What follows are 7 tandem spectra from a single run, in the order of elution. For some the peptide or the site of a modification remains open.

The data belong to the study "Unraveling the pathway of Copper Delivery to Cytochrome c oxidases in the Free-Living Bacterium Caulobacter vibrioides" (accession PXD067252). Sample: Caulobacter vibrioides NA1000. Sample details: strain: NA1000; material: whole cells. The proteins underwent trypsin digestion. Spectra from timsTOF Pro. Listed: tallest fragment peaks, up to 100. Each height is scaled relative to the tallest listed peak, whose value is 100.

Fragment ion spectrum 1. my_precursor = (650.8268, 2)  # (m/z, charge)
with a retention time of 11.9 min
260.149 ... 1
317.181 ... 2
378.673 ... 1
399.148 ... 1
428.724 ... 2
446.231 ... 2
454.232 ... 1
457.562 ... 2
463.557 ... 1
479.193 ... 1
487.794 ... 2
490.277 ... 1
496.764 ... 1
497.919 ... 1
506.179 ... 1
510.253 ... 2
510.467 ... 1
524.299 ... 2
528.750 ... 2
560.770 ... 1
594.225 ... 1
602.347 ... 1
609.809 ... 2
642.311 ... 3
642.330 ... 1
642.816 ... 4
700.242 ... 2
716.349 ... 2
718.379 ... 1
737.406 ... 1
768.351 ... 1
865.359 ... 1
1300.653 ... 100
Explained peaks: b7 at 716.35, y4-NH3 at 454.23, a2 at 260.15, prec-NH3(2+) at 642.31, prec at 1300.65, prec-NH3(2+) M+1 at 642.82
Call: RMASAQANQPAR 0.55 or other 0.45

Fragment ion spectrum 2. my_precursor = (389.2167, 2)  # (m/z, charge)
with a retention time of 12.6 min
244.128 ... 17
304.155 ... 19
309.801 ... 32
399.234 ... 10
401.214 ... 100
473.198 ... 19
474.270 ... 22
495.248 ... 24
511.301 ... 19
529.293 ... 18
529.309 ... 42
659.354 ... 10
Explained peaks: no assignments
Call: no peptide assigned

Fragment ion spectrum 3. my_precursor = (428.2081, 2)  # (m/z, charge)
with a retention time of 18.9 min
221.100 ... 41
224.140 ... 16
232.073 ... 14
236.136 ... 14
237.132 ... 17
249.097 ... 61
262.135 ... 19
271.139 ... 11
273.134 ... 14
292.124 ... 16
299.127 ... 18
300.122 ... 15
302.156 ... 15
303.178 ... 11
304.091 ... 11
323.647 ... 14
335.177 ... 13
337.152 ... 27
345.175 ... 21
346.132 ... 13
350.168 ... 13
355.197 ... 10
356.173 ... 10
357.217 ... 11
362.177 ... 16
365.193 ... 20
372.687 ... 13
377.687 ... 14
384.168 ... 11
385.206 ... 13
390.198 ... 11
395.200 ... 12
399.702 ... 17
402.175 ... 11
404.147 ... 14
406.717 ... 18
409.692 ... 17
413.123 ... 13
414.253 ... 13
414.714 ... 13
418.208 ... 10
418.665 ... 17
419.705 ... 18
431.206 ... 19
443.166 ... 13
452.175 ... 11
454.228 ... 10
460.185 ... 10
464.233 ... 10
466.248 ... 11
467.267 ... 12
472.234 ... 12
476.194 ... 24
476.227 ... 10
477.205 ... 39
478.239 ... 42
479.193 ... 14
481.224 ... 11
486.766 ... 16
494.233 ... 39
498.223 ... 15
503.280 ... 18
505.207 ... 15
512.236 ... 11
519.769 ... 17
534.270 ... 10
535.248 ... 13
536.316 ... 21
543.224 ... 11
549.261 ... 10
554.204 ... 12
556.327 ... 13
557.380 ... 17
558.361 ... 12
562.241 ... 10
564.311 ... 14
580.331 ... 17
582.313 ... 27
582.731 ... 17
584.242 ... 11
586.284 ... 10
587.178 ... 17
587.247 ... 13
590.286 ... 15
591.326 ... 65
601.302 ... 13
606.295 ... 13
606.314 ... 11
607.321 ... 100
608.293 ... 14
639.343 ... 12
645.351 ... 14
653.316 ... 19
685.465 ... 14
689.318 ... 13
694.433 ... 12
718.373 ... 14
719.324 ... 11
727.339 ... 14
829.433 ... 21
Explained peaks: no assignments
Call: no peptide assigned

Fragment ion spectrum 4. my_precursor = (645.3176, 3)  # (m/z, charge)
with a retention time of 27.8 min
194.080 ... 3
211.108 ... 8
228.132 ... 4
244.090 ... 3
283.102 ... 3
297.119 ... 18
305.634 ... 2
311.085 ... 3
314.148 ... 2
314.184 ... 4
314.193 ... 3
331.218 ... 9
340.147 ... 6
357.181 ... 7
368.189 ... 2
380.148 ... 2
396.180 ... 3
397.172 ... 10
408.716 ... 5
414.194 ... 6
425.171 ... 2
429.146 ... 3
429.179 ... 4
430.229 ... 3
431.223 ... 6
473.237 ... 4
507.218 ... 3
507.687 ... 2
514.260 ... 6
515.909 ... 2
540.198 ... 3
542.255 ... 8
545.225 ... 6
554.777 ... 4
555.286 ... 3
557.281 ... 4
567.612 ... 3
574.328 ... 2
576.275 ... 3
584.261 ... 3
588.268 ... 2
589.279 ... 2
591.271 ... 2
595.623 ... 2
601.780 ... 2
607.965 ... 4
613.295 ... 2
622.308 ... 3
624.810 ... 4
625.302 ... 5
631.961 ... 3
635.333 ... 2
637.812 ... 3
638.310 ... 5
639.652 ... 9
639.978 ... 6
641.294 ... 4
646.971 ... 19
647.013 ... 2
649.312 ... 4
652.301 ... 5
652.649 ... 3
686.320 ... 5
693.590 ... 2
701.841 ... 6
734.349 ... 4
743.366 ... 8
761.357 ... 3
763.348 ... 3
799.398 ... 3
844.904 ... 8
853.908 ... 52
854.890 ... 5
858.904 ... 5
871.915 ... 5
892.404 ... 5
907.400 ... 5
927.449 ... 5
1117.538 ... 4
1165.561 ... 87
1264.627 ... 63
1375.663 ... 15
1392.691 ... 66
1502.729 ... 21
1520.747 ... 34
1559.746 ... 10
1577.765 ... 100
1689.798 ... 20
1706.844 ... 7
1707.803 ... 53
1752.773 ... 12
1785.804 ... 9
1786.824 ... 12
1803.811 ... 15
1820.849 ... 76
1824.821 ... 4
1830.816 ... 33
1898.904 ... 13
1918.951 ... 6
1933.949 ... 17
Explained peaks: no assignments
Call: unassigned

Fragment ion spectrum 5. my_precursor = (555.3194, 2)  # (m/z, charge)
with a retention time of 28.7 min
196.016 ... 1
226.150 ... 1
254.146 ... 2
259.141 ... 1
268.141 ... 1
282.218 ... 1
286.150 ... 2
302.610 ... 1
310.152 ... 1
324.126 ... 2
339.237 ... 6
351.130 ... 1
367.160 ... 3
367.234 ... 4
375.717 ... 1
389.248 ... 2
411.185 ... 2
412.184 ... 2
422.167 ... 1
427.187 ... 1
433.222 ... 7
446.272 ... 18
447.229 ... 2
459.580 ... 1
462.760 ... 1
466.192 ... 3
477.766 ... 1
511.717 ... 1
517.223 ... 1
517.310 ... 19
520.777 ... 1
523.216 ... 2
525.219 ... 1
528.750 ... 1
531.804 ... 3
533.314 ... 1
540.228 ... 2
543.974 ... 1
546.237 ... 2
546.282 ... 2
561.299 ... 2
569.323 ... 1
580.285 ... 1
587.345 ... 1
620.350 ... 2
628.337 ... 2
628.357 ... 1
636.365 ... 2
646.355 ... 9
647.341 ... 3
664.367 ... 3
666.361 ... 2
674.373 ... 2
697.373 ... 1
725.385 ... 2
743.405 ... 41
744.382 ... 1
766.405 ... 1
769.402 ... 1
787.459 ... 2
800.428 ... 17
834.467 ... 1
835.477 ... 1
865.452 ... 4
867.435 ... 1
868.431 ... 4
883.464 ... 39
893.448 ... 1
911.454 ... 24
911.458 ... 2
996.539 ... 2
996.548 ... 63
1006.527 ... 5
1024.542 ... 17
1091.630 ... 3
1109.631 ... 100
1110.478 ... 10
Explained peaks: no assignments
Call: no reliable match

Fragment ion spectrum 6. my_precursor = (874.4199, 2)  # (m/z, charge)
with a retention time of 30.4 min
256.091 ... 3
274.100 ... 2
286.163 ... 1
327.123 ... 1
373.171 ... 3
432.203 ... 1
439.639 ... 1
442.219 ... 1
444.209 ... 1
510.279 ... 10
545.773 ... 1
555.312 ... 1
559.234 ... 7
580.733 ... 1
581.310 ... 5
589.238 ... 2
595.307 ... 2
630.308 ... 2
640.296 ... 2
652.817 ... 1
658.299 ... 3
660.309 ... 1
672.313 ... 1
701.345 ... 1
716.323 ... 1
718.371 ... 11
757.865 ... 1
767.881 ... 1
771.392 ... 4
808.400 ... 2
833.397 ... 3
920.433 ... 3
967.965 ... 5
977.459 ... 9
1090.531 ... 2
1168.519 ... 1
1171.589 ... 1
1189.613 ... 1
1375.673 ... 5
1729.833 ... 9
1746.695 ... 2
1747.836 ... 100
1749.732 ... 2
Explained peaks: y10 at 1189.61, y10(2+) at 595.31, y11(2+) at 652.82, b4 at 444.21, b5 at 559.23, y10-H2O at 1171.59, y14-NH3(2+) at 808.40, b8-NH3(2+) at 432.20, b10-NH3 at 1090.53, b10-NH3(2+) at 545.77, prec at 1747.84
Call: DVQTDAHLARFDGFR 0.30 or other 0.70

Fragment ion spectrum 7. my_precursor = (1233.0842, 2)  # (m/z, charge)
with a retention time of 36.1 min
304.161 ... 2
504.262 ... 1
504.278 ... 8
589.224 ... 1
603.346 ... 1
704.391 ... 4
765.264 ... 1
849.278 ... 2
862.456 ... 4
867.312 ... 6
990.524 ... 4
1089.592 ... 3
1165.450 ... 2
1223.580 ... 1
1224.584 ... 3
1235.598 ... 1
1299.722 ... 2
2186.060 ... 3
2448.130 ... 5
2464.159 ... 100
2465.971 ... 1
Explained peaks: no assignments
Call: none found
Some peaks fit a peptide that may have been co-isolated: DYSNDGGGTPSNPIVQSATVTVER/2 at m/z 1232.58, with y2 at 304.16, y4 at 504.28, y5 at 603.35, y6 at 704.39, b9 at 867.31, y9 at 990.52, y10 at 1089.59, y12 at 1299.72, y22 at 2186.06